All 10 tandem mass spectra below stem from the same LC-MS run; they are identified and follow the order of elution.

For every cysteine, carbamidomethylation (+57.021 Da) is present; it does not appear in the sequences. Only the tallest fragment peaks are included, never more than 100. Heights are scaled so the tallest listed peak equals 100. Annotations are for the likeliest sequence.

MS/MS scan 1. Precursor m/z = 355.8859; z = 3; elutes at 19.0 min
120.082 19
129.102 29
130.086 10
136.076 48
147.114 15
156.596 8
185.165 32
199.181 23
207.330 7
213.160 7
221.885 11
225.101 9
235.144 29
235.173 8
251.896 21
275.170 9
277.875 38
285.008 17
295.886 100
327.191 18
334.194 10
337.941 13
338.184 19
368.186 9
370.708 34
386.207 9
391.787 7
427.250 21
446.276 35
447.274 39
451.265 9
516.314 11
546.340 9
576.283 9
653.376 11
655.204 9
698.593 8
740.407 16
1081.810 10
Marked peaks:
* 147.114 = y1
* 275.170 = y2
* 516.314 = y4
* 653.376 = y5
* 327.191 = y5²⁺
* 740.407 = y6
* 370.708 = y6²⁺
* 427.250 = y7²⁺
* 213.160 = b2
* 129.102 = y1-H2O
* 130.086 = y1-NH3
* 386.207 = y3-NH3
* 451.265 = b8-H2O²⁺
* 185.165 = a2
* 338.184 = internal LSH
Peptide: VLLSHIQQK
ID confidence: 0.99
Molecular formula: C48H84N14O13; Precursor mass error: +1.5 ppm

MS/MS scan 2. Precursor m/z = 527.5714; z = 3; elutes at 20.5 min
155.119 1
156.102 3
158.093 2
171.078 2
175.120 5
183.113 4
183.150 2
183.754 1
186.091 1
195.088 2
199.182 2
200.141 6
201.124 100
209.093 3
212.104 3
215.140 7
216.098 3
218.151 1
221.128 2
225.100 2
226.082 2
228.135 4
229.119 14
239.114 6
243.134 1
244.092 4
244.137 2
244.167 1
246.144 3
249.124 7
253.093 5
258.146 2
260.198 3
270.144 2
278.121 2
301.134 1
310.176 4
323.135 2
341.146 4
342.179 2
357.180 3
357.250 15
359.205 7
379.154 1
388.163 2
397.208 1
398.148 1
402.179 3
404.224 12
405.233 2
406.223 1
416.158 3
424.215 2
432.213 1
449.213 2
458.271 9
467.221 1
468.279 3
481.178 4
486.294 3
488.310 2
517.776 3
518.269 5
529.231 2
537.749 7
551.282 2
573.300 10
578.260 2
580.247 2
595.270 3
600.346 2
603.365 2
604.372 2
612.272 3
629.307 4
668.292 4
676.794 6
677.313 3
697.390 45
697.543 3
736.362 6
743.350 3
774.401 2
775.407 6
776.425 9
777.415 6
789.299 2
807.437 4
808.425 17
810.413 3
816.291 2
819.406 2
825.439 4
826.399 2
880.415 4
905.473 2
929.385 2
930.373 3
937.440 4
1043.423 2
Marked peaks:
* 310.176 = y2
* 424.215 = y3
* 880.415 = y7
* 937.440 = y8
* 537.749 = y9²⁺
* 595.270 = y10²⁺
* 676.794 = y11²⁺
* 229.119 = b2
* 930.373 = b8
* 529.231 = y9-NH3²⁺
* 668.292 = y11-NH3²⁺
* 201.124 = a2
* 342.179 = internal NNL
* 416.158 = internal YDH
Peptide: DLYDHGDNNLNYK
ID confidence: 0.99
Molecular formula: C68H97N19O25; Precursor mass error: +1.3 ppm

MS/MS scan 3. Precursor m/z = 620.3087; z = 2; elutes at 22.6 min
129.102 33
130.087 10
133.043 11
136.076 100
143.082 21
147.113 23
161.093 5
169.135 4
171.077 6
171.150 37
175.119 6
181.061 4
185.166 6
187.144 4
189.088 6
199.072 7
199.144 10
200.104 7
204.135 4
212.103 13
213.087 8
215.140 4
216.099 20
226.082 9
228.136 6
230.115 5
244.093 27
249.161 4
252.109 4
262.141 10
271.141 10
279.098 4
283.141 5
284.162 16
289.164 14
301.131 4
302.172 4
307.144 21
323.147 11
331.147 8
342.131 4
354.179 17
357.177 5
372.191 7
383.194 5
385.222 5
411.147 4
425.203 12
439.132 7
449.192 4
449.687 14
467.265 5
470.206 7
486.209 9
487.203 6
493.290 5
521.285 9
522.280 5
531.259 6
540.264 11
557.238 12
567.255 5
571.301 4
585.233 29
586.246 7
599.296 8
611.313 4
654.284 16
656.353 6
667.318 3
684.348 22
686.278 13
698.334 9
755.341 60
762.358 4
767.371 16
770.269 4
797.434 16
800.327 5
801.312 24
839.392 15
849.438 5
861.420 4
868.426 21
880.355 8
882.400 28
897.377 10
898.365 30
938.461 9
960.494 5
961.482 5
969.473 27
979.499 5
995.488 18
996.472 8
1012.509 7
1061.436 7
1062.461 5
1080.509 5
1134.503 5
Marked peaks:
* 147.113 = y1
* 262.141 = y2
* 425.203 = y3
* 585.233 = y4
* 755.341 = y6
* 868.426 = y7
* 969.473 = y8
* 143.082 = b2
* 271.141 = b3
* 372.191 = b4
* 129.102 = y1-H2O
* 130.087 = y1-NH3
* 1080.509 = y9-NH3
* 540.264 = y9-H2O²⁺
* 354.179 = b4-H2O
* 467.265 = b5-H2O
* 331.147 = internal GIC
* 439.132 = internal CYD
* 133.043 = immonium C(cam)
* 136.076 = immonium Y
Peptide: AAQTIGICYDK
ID confidence: 0.99
Molecular formula: C53H86N14O18S; Precursor mass error: +5.1 ppm

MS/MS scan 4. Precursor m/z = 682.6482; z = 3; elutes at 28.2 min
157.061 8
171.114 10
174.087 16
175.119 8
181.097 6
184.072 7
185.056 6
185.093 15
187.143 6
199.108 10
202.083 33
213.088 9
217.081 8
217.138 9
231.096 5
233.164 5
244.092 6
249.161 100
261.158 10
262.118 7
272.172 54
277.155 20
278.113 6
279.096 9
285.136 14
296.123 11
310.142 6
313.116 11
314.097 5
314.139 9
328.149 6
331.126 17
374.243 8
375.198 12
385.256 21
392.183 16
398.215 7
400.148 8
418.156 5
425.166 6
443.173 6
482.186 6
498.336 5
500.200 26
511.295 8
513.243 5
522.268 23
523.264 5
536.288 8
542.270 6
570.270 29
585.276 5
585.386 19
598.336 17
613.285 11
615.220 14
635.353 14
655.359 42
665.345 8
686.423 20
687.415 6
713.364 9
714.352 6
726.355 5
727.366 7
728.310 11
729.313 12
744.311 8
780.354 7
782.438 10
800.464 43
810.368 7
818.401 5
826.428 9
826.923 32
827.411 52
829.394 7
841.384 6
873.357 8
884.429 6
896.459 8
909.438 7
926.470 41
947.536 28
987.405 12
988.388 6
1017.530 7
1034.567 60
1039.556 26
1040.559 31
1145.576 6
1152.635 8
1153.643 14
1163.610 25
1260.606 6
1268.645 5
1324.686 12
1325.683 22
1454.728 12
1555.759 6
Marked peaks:
* 261.158 = y2
* 375.198 = y3
* 522.268 = y4
* 635.353 = y5
* 896.459 = y7
* 744.311 = b6
* 873.357 = b7
* 987.405 = b8
Peptide: KNEENEENYNFLFNNK
ID confidence: 0.90
Molecular formula: C89H128N24O32; Precursor mass error: +4.9 ppm
Probable second peptide in the scan: LYDPTEGDIIVNDSHNLK, charge 3, m/z 681.68; its peaks: b2 277.155, y3 374.243, b3 392.183, y4 511.295, y8 926.470, y9 1039.556, y10 1152.635, y12 1324.686

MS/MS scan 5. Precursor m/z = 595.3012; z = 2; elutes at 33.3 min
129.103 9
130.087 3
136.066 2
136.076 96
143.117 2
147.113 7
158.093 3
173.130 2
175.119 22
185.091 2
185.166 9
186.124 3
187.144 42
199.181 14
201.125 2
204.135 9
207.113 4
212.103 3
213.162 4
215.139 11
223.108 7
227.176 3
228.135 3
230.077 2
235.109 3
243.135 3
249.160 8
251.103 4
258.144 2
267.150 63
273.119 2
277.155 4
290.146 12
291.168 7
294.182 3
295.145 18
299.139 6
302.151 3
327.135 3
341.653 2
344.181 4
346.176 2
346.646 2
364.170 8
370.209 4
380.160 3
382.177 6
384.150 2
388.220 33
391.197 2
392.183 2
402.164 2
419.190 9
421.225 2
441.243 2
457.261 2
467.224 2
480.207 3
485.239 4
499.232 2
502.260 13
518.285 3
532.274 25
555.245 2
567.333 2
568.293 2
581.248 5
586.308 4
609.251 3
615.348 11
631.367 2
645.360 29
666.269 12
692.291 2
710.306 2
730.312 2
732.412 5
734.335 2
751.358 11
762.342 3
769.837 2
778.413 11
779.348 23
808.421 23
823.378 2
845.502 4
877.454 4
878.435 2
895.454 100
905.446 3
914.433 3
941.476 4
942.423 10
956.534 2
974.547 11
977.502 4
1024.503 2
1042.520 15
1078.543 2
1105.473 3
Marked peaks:
* 175.119 = y1
* 290.146 = y2
* 419.190 = y3
* 532.274 = y4
* 645.360 = y5
* 808.421 = y6
* 895.454 = y7
* 1042.520 = y8
* 295.145 = b2
* 382.177 = b3
* 158.093 = y1-NH3
* 273.119 = y2-NH3
* 402.164 = y3-NH3
* 878.435 = y7-NH3
* 1024.503 = y8-H2O
* 364.170 = b3-H2O
* 267.150 = a2
* 199.181 = internal LI-CO
* 207.113 = internal FS-CO
* 223.108 = internal SY-CO
* 227.176 = internal LI
* 235.109 = internal FS
* 243.135 = internal IE
* 249.160 = internal YL-CO
* 251.103 = internal SY
* 277.155 = internal YL
* 136.076 = immonium Y
Peptide: FFSYLIEDR
ID confidence: 0.99
Molecular formula: C57H80N12O16; Precursor mass error: +5.3 ppm
Probable second peptide in the scan: TIELTLEIEK, charge 2, m/z 594.84; its peaks: y1 147.113, b2 215.139, b3 344.181, y4 518.285, y5 631.367, y6 732.412, y7 845.502, y8 974.547

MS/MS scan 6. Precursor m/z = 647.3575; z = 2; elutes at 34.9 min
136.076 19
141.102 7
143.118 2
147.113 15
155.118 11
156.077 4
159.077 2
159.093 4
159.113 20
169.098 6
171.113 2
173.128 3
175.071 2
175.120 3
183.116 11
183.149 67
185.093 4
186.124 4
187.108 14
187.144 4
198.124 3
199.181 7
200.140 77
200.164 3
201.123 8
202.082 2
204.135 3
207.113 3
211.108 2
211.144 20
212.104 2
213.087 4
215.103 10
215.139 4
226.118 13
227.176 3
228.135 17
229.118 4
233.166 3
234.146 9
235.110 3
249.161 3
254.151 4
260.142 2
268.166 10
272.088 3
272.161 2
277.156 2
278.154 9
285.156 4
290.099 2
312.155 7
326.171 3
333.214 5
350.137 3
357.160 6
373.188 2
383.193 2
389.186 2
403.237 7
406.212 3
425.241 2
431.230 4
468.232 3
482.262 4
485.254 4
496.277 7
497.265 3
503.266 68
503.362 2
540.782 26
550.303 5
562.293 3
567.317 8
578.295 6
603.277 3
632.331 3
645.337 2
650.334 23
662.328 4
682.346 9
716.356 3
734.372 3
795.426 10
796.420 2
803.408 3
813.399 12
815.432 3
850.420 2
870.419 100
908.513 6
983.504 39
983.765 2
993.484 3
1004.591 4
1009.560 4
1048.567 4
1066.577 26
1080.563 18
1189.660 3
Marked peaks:
* 147.113 = y1
* 234.146 = y2
* 333.214 = y3
* 496.277 = y4
* 567.317 = y5
* 682.346 = y6
* 795.426 = y7
* 908.513 = y8
* 1009.560 = y9
* 1066.577 = y10
* 228.135 = b2
* 285.156 = b3
* 1048.567 = y10-H2O
* 211.108 = b2-NH3
* 482.262 = b5-NH3
* 200.140 = a2
* 254.151 = internal IGT-H2O
* 272.161 = internal IGT
* 350.137 = internal DAY
* 136.076 = immonium Y
Peptide: NIGTLIDAYVSK
ID confidence: 0.99
Molecular formula: C58H96N14O19; Precursor mass error: +2.2 ppm
Probable second peptide in the scan: VDPLGYFPQMK, charge 2, m/z 647.83; its peaks: b2 215.103, y2 278.154, b3 312.155, y3 406.212, b4 425.241, y4 503.266, y5 650.334, y6 813.399, y7 870.419, y8 983.504, y9 1080.563

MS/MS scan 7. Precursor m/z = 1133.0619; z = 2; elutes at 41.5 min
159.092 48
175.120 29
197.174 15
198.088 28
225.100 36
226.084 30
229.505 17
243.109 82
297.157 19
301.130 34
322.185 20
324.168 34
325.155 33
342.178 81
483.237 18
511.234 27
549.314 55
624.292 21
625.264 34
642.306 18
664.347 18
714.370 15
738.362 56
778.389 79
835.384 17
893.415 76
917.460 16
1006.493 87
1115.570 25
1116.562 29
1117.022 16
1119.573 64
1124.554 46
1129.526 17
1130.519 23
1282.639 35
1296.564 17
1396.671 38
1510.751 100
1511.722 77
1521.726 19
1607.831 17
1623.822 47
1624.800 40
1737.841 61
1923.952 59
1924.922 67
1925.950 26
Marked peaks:
* 175.120 = y1
* 322.185 = y2
* 549.314 = y4
* 664.347 = y5
* 778.389 = y6
* 893.415 = y7
* 1006.493 = y8
* 1119.573 = y9
* 1282.639 = y10
* 1396.671 = y11
* 1510.751 = y12
* 1623.822 = y13
* 1737.841 = y14
* 1923.952 = y15
* 243.109 = b2
* 342.178 = b3
* 642.306 = b5
* 225.100 = b2-H2O
* 226.084 = b2-NH3
* 324.168 = b3-H2O
* 325.155 = b3-NH3
* 511.234 = b4-NH3
* 624.292 = b5-H2O
* 625.264 = b5-NH3
* 738.362 = b6-NH3
* 1129.526 = b9-NH3
* 1925.950 = b16-H2O
* 1124.554 = p-NH3²⁺
* 301.130 = internal WN
* 159.092 = immonium W
Peptide: QNVWNLNNYIIDNDNIFR
ID confidence: 0.99
Molecular formula: C101H149N29O31; Precursor mass error: +5.2 ppm

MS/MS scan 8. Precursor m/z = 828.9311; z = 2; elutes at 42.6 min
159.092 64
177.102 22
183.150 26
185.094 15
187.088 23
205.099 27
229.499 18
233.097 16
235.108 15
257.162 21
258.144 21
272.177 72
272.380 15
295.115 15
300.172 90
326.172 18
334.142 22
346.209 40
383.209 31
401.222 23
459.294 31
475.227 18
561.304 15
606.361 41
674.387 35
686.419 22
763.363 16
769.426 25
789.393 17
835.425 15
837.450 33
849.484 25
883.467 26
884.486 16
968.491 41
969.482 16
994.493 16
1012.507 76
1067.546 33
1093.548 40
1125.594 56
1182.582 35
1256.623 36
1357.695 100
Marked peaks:
* 346.209 = y3
* 459.294 = y4
* 606.361 = y5
* 769.426 = y6
* 883.467 = y7
* 1012.507 = y8
* 1125.594 = y9
* 1256.623 = y10
* 1357.695 = y11
* 300.172 = b2
* 401.222 = b3
* 257.162 = y2-H2O
* 258.144 = y2-NH3
* 994.493 = y8-H2O
* 383.209 = b3-H2O
* 272.177 = a2
* 205.099 = internal TM-CO
* 233.097 = internal TM
* 159.092 = immonium W
Peptide: IWTMLENYFLAQK
ID confidence: 0.99
Molecular formula: C79H117N17O20S; Precursor mass error: +5.7 ppm

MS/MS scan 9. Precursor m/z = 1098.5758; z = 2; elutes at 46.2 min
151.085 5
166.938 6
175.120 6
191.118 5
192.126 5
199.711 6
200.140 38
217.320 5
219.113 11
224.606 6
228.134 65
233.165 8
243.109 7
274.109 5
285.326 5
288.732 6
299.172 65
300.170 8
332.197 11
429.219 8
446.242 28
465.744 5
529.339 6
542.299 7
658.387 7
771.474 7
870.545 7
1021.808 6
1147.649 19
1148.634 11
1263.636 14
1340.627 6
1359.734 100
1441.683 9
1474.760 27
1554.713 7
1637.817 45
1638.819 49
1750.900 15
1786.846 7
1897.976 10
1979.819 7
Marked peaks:
* 175.120 = y1
* 529.339 = y4
* 658.387 = y5
* 771.474 = y6
* 870.545 = y7
* 1147.649 = y9
* 1359.734 = y11
* 1474.760 = y12
* 1637.817 = y13
* 1750.900 = y14
* 1897.976 = y15
* 228.134 = b2
* 299.172 = b3
* 446.242 = b4
* 429.219 = b4-NH3
* 542.299 = b5-NH3
* 200.140 = a2
* 191.118 = internal AF-CO
* 219.113 = internal AF
* 332.197 = internal IAF
* 1638.819 = y13 M+1
Peptide: NIAFIYDPDNYVIELIQR
ID confidence: 0.99
Molecular formula: C102H154N24O30; Precursor mass error: +4.9 ppm

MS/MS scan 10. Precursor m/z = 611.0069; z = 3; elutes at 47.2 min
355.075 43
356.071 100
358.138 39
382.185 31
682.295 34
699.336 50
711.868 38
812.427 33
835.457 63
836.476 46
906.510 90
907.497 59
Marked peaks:
* 906.510 = y8
* 358.138 = b3
* 699.336 = b6
* 812.427 = b7
* 907.497 = b8-H2O
Peptide: DNQILDLIASNNFILK
ID confidence: 0.90
Molecular formula: C82H135N21O26; Precursor mass error: +5.5 ppm

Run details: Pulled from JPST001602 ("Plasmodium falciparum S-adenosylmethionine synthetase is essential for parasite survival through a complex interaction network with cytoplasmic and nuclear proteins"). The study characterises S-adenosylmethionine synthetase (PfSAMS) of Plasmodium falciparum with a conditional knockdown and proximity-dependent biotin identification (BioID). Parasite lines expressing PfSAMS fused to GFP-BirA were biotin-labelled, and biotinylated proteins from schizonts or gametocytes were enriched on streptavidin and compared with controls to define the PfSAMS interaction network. Conditions of this sample: organism: Plasmodium falciparum; strain: NF54; extract: streptavidin pull-down of biotinylated proteins; method: nanoLC-MS/MS Orbitrap Exploris 480 DDA positive mode. Digestion enzyme: trypsin. Fragmentation by HCD.